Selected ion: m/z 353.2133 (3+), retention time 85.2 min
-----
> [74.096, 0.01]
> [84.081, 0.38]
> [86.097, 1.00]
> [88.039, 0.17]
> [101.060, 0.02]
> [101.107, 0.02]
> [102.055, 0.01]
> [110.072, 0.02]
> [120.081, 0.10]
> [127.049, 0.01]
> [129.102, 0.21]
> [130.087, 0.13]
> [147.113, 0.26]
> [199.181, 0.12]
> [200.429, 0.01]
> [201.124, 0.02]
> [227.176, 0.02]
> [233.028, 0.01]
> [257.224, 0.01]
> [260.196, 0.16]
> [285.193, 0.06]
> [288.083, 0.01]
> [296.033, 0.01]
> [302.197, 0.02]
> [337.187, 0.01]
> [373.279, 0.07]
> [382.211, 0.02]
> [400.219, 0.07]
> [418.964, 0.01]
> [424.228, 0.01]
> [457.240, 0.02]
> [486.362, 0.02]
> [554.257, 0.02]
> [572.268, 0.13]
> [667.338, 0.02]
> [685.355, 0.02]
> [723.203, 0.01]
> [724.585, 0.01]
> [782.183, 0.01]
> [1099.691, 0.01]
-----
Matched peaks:
y1+ +K 147.113
y2+ +I 260.196
y3+ +I 373.279
y4+ +L 486.362
b3+ +KGV 285.193
b4+ +N(+0.98) 400.219
b5+ +G 457.240
b6+ +D 572.268
b7+ +L 685.355
y1-H2O+ 129.102
y1-NH3+ 130.087
b4-H2O+ 382.211
b6-H2O+ 554.257
b7-H2O+ 667.338
a1+ 101.107
internal LI-CO 199.181
internal LI 227.176
internal N(+0.98)GD 288.083
immonium K-NH3 84.081
immonium L/I 86.097
immonium D 88.039
Leading candidate: KGVN(+0.98)GDLIIK, 99%
Monoisotopic mass: 1056.6179 Da
Matched intensity: 89%
Backbone bonds with an ion: 7 of 9
From protein: S-ribosylhomocysteine lyase (luxS, Q0PRV1)
Protein positions: 30-39
Protein's organism: Helicobacter pylori
Measured neutral mass: 1056.618 Da

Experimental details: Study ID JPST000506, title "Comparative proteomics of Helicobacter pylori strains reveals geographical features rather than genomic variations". Experimental condition: organism: Helicobacter pylori. The proteins underwent trypsin digestion.